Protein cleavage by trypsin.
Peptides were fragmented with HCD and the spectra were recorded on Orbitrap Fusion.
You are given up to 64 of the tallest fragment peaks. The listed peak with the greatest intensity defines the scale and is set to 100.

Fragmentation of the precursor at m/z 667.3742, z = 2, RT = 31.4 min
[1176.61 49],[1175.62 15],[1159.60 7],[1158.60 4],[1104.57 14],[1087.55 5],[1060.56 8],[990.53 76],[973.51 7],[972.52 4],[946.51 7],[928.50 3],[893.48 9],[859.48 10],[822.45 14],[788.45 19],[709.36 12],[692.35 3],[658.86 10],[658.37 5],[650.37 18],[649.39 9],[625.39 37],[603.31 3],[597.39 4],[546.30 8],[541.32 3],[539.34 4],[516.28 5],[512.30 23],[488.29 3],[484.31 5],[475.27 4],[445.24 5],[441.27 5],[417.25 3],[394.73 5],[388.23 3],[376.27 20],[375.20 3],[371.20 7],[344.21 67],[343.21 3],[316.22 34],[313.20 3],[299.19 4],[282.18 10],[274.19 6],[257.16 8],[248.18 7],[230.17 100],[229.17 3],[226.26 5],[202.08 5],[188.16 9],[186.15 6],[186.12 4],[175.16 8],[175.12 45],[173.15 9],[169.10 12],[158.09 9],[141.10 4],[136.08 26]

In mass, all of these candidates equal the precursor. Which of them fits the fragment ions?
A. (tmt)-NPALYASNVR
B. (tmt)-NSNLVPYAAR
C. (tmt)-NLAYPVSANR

It is A, (tmt)-NPALYASNVR. The b and y ion matches total 17 for A, 4 for B and 5 for C.

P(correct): 99%
Explained peaks: y1 = 175.12 | y2 = 274.19 | y3 = 388.23 | y4 = 475.27 | y5 = 546.30 | y6 = 709.36 | y7 = 822.45 | y8 = 893.48 | y9 = 990.53 | b1 = 344.21 | b2 = 441.27 | b3 = 512.30 | b4 = 625.39 | b5 = 788.45 | b6 = 859.48 | b7 = 946.51 | b8 = 1060.56 | y1-17 = 158.09 | y2-17 = 257.16 | y3-17 = 371.20 | y9-18 = 972.52 | y9-17 = 973.51 | b7-18 = 928.50 | a1 = 316.22 | a3 = 484.31 | a4 = 597.39 | parent-18^2+ = 658.37 | parent-17^2+ = 658.86 | int. PA-28 = 141.10 | int. PA = 169.10 | int. SN = 202.08 | int. PAL = 282.18 | int. PALY = 445.24 | int. PALYA = 516.28 | int. PALYAS = 603.31 | imm(Y) = 136.08 | intact tag = 230.17